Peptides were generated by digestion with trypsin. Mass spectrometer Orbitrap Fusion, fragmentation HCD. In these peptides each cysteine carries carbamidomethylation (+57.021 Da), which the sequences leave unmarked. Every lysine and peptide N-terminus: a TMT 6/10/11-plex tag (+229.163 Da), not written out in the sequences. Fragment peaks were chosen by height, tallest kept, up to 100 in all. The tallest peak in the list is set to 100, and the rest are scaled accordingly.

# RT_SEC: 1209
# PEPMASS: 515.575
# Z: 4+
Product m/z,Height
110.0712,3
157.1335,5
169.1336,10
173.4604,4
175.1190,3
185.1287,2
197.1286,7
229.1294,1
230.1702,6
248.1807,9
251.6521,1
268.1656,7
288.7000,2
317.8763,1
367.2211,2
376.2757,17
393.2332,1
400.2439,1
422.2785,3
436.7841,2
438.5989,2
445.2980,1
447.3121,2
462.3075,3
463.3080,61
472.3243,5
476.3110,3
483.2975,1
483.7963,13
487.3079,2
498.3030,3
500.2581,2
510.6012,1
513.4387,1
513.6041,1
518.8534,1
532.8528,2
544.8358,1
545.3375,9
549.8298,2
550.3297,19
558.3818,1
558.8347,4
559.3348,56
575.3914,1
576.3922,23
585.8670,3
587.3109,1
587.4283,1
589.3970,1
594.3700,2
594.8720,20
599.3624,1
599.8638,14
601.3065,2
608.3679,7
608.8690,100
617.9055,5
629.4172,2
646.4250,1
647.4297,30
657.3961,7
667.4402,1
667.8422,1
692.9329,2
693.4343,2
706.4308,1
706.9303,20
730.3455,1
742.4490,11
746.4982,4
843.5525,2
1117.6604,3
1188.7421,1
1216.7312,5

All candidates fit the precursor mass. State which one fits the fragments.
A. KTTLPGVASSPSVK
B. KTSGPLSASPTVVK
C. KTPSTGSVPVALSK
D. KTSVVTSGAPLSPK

KTPSTGSVPVALSK, candidate C. Matched b and y ion counts: 2 for A, 2 for B, 19 for C and 2 for D.

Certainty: 99%
Matched peaks: 608.8690 [b8++], 463.3080 [y2], 559.3348 [b7++], 647.4297 [y4], 576.3922 [y3], 706.9303 [b10++], 550.3297 [b7-H2O++], 376.2757 [y1], 599.8638 [b8-H2O++], 742.4490 [b11++], 169.1336 [VP-CO internal], 197.1286 [VP internal], 657.3961 [b9++], 268.1656 [PVA internal], 230.1702 [whole tag], 1216.7312 [b8], 157.1335 [AL-CO internal], 746.4982 [y5], 1117.6604 [b7], 422.2785 [y6++], 843.5525 [y6], 629.4172 [y4-H2O], 594.3700 [y10++], 487.3079 [b5++], 185.1287 [AL internal], 288.7000 [y3++], 436.7841 [b4++], 558.3818 [y3-H2O], 445.2980 [y2-H2O], 1188.7421 [a8], 587.4283 [b1]